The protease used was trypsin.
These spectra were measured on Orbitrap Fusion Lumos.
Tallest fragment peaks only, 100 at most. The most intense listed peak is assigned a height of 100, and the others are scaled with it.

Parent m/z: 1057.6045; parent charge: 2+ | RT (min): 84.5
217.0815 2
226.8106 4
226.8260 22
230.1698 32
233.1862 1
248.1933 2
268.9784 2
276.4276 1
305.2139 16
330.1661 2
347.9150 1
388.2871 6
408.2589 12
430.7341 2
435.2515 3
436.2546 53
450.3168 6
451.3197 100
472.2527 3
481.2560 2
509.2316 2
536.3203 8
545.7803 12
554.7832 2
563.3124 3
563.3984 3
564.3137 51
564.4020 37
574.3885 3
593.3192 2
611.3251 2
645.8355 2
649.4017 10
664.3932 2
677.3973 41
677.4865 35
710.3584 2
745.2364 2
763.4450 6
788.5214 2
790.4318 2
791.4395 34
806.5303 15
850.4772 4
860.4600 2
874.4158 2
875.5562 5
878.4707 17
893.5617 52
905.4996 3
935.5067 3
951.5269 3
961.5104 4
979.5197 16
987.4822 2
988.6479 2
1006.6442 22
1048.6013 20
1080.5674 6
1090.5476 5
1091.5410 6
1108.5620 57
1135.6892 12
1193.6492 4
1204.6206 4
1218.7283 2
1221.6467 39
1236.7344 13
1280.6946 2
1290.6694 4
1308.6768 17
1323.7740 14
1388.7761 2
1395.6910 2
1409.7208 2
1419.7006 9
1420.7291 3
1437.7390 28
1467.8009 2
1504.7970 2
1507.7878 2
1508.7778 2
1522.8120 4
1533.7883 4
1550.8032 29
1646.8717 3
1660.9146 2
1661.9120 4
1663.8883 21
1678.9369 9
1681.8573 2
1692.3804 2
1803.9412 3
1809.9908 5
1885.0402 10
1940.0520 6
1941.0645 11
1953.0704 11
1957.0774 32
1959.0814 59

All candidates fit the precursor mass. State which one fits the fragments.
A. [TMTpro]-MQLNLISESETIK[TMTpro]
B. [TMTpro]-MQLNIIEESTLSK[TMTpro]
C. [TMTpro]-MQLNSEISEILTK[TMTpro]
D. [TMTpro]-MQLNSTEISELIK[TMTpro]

Choose D, [TMTpro]-MQLNSTEISELIK[TMTpro]. Matches among the b and y ions: 10 for A, 8 for B, 10 for C and 20 for D.

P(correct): 99%
Marked peaks: {"451.3197": "y1", "564.4020": "y2", "677.4865": "y3", "806.5303": "y4", "893.5617": "y5", "1006.6442": "y6", "1135.6892": "y7", "1236.7344": "y8", "1323.7740": "y9", "436.2546": "b1", "564.3137": "b2", "677.3973": "b3", "791.4395": "b4", "878.4707": "b5", "979.5197": "b6", "1108.5620": "b7", "1221.6467": "b8", "1308.6768": "b9", "1550.8032": "b11", "1663.8883": "b12", "788.5214": "y4-H2O", "875.5562": "y5-H2O", "1218.7283": "y8-H2O", "860.4600": "b5-H2O", "961.5104": "b6-H2O", "1090.5476": "b7-H2O", "1091.5410": "b7-NH3", "1204.6206": "b8-NH3", "1290.6694": "b9-H2O", "1419.7006": "b10-H2O", "1533.7883": "b11-NH3", "1646.8717": "b12-NH3", "408.2589": "a1", "536.3203": "a2", "649.4017": "a3", "763.4450": "a4", "850.4772": "a5", "951.5269": "a6", "1080.5674": "a7", "1193.6492": "a8", "1522.8120": "a11", "1048.6013": "precursor-H2O^2", "217.0815": "internal-SE", "330.1661": "internal-EIS", "305.2139": "tag ion"}